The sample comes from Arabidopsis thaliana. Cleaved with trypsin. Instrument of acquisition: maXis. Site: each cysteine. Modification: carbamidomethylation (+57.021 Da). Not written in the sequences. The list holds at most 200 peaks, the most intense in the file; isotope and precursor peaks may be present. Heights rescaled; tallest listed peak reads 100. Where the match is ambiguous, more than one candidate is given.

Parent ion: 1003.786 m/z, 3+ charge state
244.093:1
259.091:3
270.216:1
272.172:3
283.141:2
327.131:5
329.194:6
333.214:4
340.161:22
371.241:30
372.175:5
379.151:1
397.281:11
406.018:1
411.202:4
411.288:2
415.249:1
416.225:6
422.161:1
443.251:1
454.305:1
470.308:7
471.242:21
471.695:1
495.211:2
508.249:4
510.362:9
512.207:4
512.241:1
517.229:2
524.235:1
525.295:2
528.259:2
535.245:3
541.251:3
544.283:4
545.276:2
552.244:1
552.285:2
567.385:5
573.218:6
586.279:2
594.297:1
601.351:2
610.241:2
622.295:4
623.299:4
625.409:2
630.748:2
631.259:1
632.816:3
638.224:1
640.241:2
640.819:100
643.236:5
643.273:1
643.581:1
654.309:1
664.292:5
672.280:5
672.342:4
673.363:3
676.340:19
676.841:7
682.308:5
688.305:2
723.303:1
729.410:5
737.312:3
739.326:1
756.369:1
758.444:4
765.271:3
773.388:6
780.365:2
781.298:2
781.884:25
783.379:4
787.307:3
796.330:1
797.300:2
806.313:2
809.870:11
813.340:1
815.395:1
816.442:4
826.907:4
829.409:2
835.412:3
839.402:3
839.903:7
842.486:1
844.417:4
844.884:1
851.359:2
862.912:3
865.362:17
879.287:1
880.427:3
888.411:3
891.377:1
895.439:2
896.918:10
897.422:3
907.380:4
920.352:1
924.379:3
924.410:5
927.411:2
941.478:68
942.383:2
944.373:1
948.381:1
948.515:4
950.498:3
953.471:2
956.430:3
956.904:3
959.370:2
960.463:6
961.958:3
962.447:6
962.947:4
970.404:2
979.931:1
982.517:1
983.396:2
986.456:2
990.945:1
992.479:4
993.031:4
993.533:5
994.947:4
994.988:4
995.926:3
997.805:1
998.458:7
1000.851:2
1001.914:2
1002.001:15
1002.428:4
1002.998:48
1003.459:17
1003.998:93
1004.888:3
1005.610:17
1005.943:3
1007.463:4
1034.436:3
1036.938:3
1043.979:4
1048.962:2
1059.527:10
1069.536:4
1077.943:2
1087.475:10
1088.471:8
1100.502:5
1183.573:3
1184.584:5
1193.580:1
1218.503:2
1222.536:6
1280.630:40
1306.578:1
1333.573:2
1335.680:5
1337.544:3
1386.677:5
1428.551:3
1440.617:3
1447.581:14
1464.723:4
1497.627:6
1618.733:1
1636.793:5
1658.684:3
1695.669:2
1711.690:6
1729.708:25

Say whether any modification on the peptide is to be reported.
Negative.

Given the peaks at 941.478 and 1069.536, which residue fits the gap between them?
Delta = 128.058; match: glutamine (Q) (residue mass 128.059).

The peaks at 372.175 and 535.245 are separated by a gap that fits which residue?
Measured gap 163.070 versus residue mass 163.063: a match to tyrosine (Y).

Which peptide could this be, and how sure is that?
EELYFQNYMNDPNAPGGQPATQQSGPR
P(correct): 0.99

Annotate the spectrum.
ion	m/z
y2	272.172
y3	329.194
y4	416.225
y5	544.283
y6	672.342
y7	773.388
y8	844.417
y9	941.478
y9^2	471.242
y10	1069.536
y12	1183.573
y13	1280.630
y13^2	640.819
y14^2	676.340
y16^2	781.884
y17^2	839.402
y21^2	1100.502
b2	259.091
b3	372.175
b4	535.245
b5	682.308
b7	924.410
b8	1087.475
b9	1218.503
b11	1447.581
b13	1658.684
b14	1729.708
y7-NH3	756.369
b4-H2O	517.229
b5-H2O	664.292
b7-NH3	907.380
b14-H2O	1711.690
a5	654.309
int PNA	283.141
int NDP	327.131
int NAPG	340.161
int PGGQPA	508.249
int LYFQ	552.285
y14^2+i	676.841
b8+i	1088.471

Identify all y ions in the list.
y2, y3, y4, y5, y6, y7, y8, y9, y10, y12, y13, y14, y16, y17 and y21.

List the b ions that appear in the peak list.
b2, b3, b4, b5, b7, b8, b9, b11, b13 and b14.